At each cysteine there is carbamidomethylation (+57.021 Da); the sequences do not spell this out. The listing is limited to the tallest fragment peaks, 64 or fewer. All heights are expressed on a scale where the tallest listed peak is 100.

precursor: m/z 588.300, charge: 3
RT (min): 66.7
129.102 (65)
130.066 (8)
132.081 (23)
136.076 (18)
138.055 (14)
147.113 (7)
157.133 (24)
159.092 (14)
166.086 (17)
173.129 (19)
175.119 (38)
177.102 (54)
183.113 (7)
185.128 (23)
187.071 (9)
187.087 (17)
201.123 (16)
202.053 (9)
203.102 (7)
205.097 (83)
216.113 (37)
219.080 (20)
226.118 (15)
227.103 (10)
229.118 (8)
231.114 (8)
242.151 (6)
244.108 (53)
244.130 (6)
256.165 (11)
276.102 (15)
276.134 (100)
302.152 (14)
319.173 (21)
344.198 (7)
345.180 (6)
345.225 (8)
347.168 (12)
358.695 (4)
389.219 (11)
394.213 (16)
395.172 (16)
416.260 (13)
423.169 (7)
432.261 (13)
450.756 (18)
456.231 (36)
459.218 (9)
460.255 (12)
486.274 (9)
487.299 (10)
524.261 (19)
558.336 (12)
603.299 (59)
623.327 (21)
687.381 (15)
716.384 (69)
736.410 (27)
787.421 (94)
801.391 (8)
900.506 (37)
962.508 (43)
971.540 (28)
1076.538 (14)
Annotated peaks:
175.119: y(1)
524.261: y(3)
623.327: y(4)
736.410: y(5)
962.508: y(7)
1076.538: y(8)
244.108: b(2)
801.391: b(7)
216.113: a(2)
459.218: TDKN internal
136.076: imm Y
159.092: imm W
Top candidate: GWVTDKNPELVYWR
How sure: near certain
Molecular formula: C83H119N21O22
Calculated monoisotopic mass: 1761.8839 Da
Cleavages seen: 7 of 13
Source protein: Matrix-associated zinc metalloprotease FibA (fibA, Q1CZD2)
Residues: 178-191
Residues the ladder does not order: G1-W2, V3-K6, P8-E9, Y12-W13
Another precursor seems to contribute: VGM[Oxidation]KPLFDGLEAAGIAR (3+), giving y(4) 416.260, y(5) 487.299, y(6) 558.336, y(7) 687.381

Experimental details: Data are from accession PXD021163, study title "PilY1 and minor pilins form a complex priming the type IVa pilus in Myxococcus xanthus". organism=Myxococcus xanthus DK 1622. The sample: strain: DK1622 derivative. Enzyme: trypsin. The instrument in this experiment was Q Exactive.